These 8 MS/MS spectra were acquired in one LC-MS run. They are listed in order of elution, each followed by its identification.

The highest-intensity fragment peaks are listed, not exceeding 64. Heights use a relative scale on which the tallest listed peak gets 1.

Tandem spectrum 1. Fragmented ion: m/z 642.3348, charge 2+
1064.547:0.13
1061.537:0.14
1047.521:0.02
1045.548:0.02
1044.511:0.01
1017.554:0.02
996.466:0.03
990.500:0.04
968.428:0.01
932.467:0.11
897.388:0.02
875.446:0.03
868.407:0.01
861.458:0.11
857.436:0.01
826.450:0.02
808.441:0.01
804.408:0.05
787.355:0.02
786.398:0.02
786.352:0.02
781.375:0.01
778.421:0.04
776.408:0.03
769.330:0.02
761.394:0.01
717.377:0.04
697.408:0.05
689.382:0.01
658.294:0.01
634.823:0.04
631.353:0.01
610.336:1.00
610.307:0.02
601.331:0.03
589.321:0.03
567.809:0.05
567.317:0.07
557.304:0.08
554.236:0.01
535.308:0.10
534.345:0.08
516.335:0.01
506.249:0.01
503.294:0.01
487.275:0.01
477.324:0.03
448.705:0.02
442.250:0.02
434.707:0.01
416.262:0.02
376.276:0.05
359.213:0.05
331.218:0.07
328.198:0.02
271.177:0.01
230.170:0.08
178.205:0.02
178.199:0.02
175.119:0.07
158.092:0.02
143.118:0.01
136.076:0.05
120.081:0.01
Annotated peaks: 175.119 [y1 +R], 416.262 [y4 +AGI], 503.294 [y5 +S], 631.353 [y6 +Q], 778.421 [y7 +F], 359.213 [b1 +(tmt)-E], 506.249 [b2 +M(ox)], 781.375 [b4 +FQ], 868.407 [b5 +S], 996.466 [b7 +AG], 158.092 [y1-NH3], 271.177 [y2-NH3], 328.198 [y3-NH3], 761.394 [y7-NH3], 861.458 [y8-CH4SO], 442.250 [b2-CH4SO], 589.321 [b3-CH4SO], 717.377 [b4-CH4SO], 804.408 [b5-CH4SO], 875.446 [b6-CH4SO], 932.467 [b7-CH4SO], 1045.548 [b8-CH4SO], 331.218 [a1], 610.336 [precursor-CH4SO²⁺], 120.081 [imm(F)], 230.170 [intact tag]
What it could be:
- (tmt)-EM(ox)FQSAGIR (strong, 90%)
Precursor error: +0.6 ppm
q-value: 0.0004

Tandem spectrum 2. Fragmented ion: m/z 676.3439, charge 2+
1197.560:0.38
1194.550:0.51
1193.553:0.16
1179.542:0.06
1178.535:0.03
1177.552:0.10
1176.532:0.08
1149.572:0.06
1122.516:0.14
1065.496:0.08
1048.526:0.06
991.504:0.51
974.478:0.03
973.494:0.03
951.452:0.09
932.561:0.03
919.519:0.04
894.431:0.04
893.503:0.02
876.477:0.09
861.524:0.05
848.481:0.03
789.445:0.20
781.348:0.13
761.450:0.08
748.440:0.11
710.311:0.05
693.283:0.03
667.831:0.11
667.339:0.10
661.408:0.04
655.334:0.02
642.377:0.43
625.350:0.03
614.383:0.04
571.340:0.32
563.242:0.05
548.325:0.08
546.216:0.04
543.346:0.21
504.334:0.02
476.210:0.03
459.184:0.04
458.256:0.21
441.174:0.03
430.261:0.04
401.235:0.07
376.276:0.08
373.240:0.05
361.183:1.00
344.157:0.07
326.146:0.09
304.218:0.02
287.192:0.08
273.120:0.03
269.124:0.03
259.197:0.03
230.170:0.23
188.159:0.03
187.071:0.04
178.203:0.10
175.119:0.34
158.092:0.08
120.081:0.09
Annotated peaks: 175.119 [y1 +R], 361.183 [y3 +GE], 476.210 [y4 +D], 563.242 [y5 +S], 710.311 [y6 +F], 781.348 [y7 +A], 894.431 [y8 +I], 951.452 [y9 +G], 1065.496 [y10 +N], 287.192 [b1 +(tmt)-G], 401.235 [b2 +N], 458.256 [b3 +G], 571.340 [b4 +I], 642.377 [b5 +A], 789.445 [b6 +F], 876.477 [b7 +S], 991.504 [b8 +D], 1048.526 [b9 +G], 158.092 [y1-NH3], 344.157 [y3-NH3], 459.184 [y4-NH3], 546.216 [y5-NH3], 273.120 [y5-H2O²⁺], 693.283 [y6-NH3], 625.350 [b5-NH3], 973.494 [b8-H2O], 974.478 [b8-NH3], 259.197 [a1], 373.240 [a2], 430.261 [a3], 543.346 [a4], 614.383 [a5], 761.450 [a6], 848.481 [a7], 667.339 [precursor-H2O²⁺], 667.831 [precursor-NH3²⁺], 187.071 [int GE], 120.081 [imm(F)], 230.170 [intact tag]
What it could be:
- (tmt)-GNGIAFSDGER (very strong, 99%)
Precursor error: +0.1 ppm
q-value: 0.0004

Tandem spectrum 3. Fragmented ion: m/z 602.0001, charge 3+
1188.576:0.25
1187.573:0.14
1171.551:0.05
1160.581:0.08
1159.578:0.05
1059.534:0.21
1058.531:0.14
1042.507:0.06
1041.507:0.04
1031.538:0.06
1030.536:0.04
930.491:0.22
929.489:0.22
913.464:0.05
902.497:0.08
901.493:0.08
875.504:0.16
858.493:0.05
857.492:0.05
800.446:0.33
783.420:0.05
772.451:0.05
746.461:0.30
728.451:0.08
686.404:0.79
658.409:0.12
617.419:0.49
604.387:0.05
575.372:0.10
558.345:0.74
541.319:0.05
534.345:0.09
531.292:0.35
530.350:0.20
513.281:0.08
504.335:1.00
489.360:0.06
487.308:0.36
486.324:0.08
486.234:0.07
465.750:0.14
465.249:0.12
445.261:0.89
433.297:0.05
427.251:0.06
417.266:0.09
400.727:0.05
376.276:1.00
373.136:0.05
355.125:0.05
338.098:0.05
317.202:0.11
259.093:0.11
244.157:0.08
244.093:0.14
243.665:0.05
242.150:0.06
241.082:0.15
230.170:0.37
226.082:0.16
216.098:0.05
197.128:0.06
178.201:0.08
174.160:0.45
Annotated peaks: 376.276 [y1 +K(tmt)], 504.335 [y2 +Q], 617.419 [y3 +L], 746.461 [y4 +E], 875.504 [y5 +E], 317.202 [b1 +(tmt)-S], 445.261 [b2 +Q], 558.345 [b3 +L], 686.404 [b4 +Q], 800.446 [b5 +N], 929.489 [b6 +E], 1058.531 [b7 +E], 1187.573 [b8 +E], 486.324 [y2-H2O], 487.308 [y2-NH3], 244.157 [y2-NH3²⁺], 728.451 [y4-H2O], 857.492 [y5-H2O], 427.251 [b2-H2O], 541.319 [b3-NH3], 783.420 [b5-NH3], 1041.507 [b7-NH3], 417.266 [a2], 530.350 [a3], 658.409 [a4], 772.451 [a5], 901.493 [a6], 1030.536 [a7], 1159.578 [a8], 902.497 [precursor²⁺], 216.098 [int NE-CO], 226.082 [int NE-H2O], 241.082 [int EE-H2O], 242.150 [int QL], 244.093 [int NE], 259.093 [int EE], 355.125 [int NEE-H2O], 373.136 [int NEE], 230.170 [intact tag], 930.491 [b6 iso1]
What it could be:
- (tmt)-SQLQNEEELQK(tmt) (very strong, 99%)
Precursor error: +0.3 ppm
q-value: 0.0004

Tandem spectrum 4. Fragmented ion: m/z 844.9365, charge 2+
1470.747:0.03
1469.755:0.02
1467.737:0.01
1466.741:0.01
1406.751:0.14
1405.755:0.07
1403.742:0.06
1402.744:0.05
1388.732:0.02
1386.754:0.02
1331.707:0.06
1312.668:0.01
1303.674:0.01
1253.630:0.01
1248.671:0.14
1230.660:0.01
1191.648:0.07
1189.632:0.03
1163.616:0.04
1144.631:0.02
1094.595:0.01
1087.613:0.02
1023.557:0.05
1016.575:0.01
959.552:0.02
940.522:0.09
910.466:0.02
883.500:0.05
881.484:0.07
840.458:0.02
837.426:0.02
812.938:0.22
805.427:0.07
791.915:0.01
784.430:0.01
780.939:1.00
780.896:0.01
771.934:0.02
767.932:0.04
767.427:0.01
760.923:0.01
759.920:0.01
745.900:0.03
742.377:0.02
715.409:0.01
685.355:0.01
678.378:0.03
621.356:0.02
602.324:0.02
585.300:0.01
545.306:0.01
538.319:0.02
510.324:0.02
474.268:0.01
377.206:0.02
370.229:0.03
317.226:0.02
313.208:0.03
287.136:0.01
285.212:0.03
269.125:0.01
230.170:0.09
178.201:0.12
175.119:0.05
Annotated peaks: 175.119 [y1 +R], 474.268 [y4 +GIE], 545.306 [y5 +A], 715.409 [y7 +LG], 883.500 [y9 +PA], 940.522 [y10 +G], 1312.668 [y14], 377.206 [b1 +(tmt)-M(ox)], 287.136 [y2-NH3], 585.300 [y6-NH3], 1023.557 [y11-CH4SO], 1094.595 [y12-CH4SO], 1191.648 [y13-CH4SO], 1248.671 [y14-CH4SO], 370.229 [b2-CH4SO], 538.319 [b4-CH4SO], 685.355 [b5-CH4SO], 742.377 [b6-CH4SO], 910.466 [b8-CH4SO], 812.938 [precursor-CH4SO²⁺], 230.170 [intact tag]
What it could be:
- (tmt)-M(ox)GPAM(ox)GPALGAGIER (strong, 90%)
Precursor error: -0.2 ppm
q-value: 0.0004

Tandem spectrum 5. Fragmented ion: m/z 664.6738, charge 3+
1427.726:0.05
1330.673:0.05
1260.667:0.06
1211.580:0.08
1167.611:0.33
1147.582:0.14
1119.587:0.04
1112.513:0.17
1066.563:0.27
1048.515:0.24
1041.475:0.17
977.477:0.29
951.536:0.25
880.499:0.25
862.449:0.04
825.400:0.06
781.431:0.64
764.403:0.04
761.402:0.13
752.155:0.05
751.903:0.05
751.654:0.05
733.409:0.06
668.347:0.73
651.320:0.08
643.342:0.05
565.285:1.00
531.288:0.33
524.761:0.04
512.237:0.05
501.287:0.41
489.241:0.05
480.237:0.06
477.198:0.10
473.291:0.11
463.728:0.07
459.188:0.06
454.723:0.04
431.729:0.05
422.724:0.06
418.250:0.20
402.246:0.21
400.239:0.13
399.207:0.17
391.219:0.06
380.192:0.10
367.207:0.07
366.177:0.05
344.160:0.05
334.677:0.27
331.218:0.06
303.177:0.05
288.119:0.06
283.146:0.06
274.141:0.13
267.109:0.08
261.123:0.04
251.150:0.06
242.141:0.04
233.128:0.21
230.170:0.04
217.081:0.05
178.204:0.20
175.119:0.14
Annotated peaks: 175.119 [y1 +R], 303.177 [y2 +Q], 402.246 [y3 +V], 531.288 [y4 +E], 668.347 [y5 +H], 334.677 [y5²⁺], 781.431 [y6 +I], 391.219 [y6²⁺], 880.499 [y7 +V], 951.536 [y8 +A], 1066.563 [y9 +D], 1167.611 [y10 +T], 1330.673 [y11 +Y], 1427.726 [y12 +P], 331.218 [b1 +(tmt)-T], 418.250 [b2 +S], 565.285 [b3 +M(ox)], 825.400 [b5 +PY], 1041.475 [b7 +TD], 1112.513 [b8 +A], 1211.580 [b9 +V], 651.320 [y5-NH3], 764.403 [y6-NH3], 400.239 [b2-H2O], 501.287 [b3-CH4SO], 761.402 [b5-CH4SO], 862.449 [b6-CH4SO], 977.477 [b7-CH4SO], 1048.515 [b8-CH4SO], 1147.582 [b9-CH4SO], 1260.667 [b10-CH4SO], 643.342 [precursor-CH4SO³⁺], 217.081 [int TD], 233.128 [int PY-CO], 251.150 [int IH], 261.123 [int PY], 267.109 [int HE], 288.119 [int TDA], 366.177 [int HEV], 380.192 [int IHE], 477.198 [int PYTD], 230.170 [intact tag]
What it could be:
- (tmt)-TSM(ox)PYTDAVIHEVQR (very strong, 99%)
Precursor error: +0.5 ppm
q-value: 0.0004

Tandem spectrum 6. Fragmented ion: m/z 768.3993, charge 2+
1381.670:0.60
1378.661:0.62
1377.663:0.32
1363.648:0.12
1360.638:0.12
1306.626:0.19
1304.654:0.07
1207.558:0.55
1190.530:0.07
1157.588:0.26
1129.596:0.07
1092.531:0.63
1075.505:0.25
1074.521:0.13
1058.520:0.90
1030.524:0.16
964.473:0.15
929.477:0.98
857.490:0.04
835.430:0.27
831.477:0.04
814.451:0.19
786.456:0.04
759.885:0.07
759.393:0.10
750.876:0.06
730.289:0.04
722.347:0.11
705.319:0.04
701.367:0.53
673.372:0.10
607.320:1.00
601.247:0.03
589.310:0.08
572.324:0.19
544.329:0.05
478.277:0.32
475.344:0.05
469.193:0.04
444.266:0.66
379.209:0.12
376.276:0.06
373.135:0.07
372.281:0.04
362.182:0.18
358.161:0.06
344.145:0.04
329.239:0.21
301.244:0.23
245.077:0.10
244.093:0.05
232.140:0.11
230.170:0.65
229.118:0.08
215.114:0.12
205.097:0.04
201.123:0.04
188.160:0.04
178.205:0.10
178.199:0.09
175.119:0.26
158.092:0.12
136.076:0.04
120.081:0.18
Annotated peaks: 175.119 [y1 +R], 232.140 [y2 +G], 379.209 [y3 +F], 478.277 [y4 +V], 607.320 [y5 +E], 722.347 [y6 +D], 835.430 [y7 +L], 964.473 [y8 +E], 1092.531 [y9 +Q], 1207.558 [y10 +D], 329.239 [b1 +(tmt)-V], 444.266 [b2 +D], 572.324 [b3 +Q], 701.367 [b4 +E], 814.451 [b5 +L], 929.477 [b6 +D], 1058.520 [b7 +E], 1157.588 [b8 +V], 1304.654 [b9 +F], 158.092 [y1-NH3], 215.114 [y2-NH3], 362.182 [y3-NH3], 589.310 [y5-H2O], 705.319 [y6-NH3], 1074.521 [y9-H2O], 1075.505 [y9-NH3], 1190.530 [y10-NH3], 301.244 [a1], 544.329 [a3], 673.372 [a4], 786.456 [a5], 1030.524 [a7], 1129.596 [a8], 759.393 [precursor-H2O²⁺], 759.885 [precursor-NH3²⁺], 201.123 [int LD-CO], 205.097 [int FG], 229.118 [int LD], 244.093 [int DQ], 245.077 [int DE], 344.145 [int DEV], 358.161 [int ELD], 373.135 [int DQE], 120.081 [imm(F)], 230.170 [intact tag]
What it could be:
- (tmt)-VDQELDEVFGR (very strong, 99%)
Precursor error: +0.7 ppm
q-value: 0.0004

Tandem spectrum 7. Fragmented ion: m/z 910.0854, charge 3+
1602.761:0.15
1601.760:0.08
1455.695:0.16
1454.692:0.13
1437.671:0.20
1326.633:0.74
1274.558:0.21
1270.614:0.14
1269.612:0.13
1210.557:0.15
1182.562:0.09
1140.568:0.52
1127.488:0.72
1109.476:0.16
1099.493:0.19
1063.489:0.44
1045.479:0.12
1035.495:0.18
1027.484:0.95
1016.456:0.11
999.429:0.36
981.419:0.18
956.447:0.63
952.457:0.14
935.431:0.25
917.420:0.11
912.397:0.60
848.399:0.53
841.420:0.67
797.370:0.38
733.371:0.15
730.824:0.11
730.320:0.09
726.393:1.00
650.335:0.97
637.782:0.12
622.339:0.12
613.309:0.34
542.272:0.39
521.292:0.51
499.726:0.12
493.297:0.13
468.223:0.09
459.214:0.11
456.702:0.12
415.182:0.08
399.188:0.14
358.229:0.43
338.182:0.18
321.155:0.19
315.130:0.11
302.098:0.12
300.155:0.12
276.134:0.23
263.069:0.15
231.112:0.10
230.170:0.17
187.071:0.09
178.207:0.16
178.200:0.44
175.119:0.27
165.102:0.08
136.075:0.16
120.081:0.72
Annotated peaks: 175.119 [y1 +R], 338.182 [y2 +Y], 542.272 [y4 +GF], 613.309 [y5 +A], 726.393 [y6 +L], 841.420 [y7 +D], 956.447 [y8 +D], 1027.484 [y9 +A], 1140.568 [y10 +L], 1269.612 [y11 +E], 1326.633 [y12 +G], 1454.692 [y13 +Q], 1601.760 [y14 +F], 358.229 [b1 +(tmt)-Q], 521.292 [b2 +Y], 650.335 [b3 +E], 797.370 [b4 +M(ox)], 912.397 [b5 +D], 999.429 [b6 +S], 1127.488 [b7 +Q], 1274.558 [b8 +F], 321.155 [y2-NH3], 468.223 [y3-NH3], 1437.671 [y13-NH3], 733.371 [b4-CH4SO], 848.399 [b5-CH4SO], 935.431 [b6-CH4SO], 981.419 [b6-H2O], 1063.489 [b7-CH4SO], 1109.476 [b7-H2O], 1210.557 [b8-CH4SO], 493.297 [a2], 622.339 [a3], 1099.493 [a7], 187.071 [int GE], 263.069 [int M(ox)D], 276.134 [int QF], 300.155 [int GEL], 302.098 [int ADD], 315.130 [int QGE], 415.182 [int LADD], 120.081 [imm(F)], 136.075 [imm(Y)], 230.170 [intact tag], 1270.614 [y11 iso1], 1455.695 [y13 iso1], 1602.761 [y14 iso1]
What it could be:
- (tmt)-QYEM(ox)DSQFQGELADDLAGFYR (very strong, 99%)
Precursor error: +0.7 ppm
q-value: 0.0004

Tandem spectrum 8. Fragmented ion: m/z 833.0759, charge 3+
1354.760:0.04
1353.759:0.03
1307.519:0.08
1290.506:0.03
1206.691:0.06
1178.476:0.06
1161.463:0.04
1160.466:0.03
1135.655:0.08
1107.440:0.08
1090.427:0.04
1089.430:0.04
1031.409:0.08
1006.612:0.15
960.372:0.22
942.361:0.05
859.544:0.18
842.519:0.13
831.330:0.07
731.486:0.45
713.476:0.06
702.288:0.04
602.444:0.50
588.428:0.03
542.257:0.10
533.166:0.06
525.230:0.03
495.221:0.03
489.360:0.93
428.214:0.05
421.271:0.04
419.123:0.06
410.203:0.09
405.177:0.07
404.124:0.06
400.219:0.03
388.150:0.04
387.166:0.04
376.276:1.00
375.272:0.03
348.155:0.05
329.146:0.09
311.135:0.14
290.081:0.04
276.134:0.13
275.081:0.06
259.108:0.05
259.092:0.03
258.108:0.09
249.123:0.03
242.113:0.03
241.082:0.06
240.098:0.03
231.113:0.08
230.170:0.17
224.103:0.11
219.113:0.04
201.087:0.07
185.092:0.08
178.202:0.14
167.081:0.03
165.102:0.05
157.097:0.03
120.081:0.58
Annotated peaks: 376.276 [y1 +K(tmt)], 489.360 [y2 +L], 602.444 [y3 +L], 731.486 [y4 +E], 859.544 [y5 +Q], 1006.612 [y6 +F], 1135.655 [y7 +E], 1206.691 [y8 +A], 1353.759 [y9 +F], 185.092 [b2 +(ac)-AA], 713.476 [y4-H2O], 842.519 [y5-NH3], 421.271 [y5-H2O²⁺], 167.081 [b2-H2O], 495.221 [b6-H2O], 157.097 [a2], 201.087 [int AE], 219.113 [int FA], 224.103 [int PSG-H2O], 240.098 [int QE-H2O], 241.082 [int EE-H2O], 242.113 [int PSG], 258.108 [int QE], 259.092 [int EE], 275.081 [int NC(cam)], 276.134 [int FQ], 290.081 [int C(cam)E], 329.146 [int PSGS], 348.155 [int EFA], 387.166 [int EFQ-H2O], 404.124 [int NC(cam)E], 405.177 [int EFQ], 419.123 [int C(cam)EE], 428.214 [int PSGSV], 533.166 [int NC(cam)EE], 542.257 [int PSGSVN], 120.081 [imm(F)], 230.170 [intact tag], 1354.760 [y9 iso1]
What it could be:
- (ac)-AAPSGSVNC(cam)EEFAEFQELLK(tmt) (very strong, 99%)
Precursor error: +0.5 ppm
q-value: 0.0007

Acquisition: In terms of species, the sample is from Mus musculus. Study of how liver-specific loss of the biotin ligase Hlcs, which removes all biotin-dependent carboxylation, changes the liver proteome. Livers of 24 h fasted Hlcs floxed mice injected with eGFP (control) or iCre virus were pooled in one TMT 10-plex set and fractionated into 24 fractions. Sample conditions: run type: fraction series; material: liver; genotype: Hlcs floxed; time: 24 h fasted; tmt mix: eGFP-injected control and iCre-injected Hlcs liver knockout; fraction: 20. Proteolytic enzyme: trypsin. MS instrument: Orbitrap Fusion Lumos | fragmentation: HCD.